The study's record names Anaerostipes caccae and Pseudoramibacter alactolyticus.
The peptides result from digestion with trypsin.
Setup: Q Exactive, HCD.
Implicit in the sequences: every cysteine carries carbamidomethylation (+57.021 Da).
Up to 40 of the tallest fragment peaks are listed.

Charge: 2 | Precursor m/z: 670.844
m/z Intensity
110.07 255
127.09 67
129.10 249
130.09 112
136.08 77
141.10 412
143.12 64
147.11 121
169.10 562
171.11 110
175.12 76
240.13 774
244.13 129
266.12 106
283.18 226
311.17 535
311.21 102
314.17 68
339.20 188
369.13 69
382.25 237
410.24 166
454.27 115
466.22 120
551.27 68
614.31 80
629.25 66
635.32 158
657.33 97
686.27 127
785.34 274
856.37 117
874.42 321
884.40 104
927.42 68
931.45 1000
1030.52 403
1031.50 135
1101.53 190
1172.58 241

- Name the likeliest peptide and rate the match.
  APAAVGPYCHAVK
Assignment confidence: 0.99

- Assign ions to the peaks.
  110.07  imm(H)
129.10  y(1)-H2O+
130.09  y(1)-NH3+
136.08  imm(Y)
141.10  a(2)+
143.12  int. AV-CO
147.11  y(1)+
169.10  b(2)+
171.11  int. AV
240.13  b(3)+
283.18  a(4)+
311.17  b(4)+
339.20  int. PAAV
369.13  int. CHA
382.25  a(5)+
410.24  b(5)+
454.27  y(4)+
466.22  y(8)++
551.27  y(10)++
614.31  y(5)+
629.25  int. PYCHA
635.32  y(12)++
874.42  y(7)+
931.45  y(8)+
1030.52  y(9)+
1101.53  y(10)+
1172.58  y(11)+

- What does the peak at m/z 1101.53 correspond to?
  m/z 1101.53 is y(10)+: the last 10 residues (AVGPYCHAVK), charge 1+.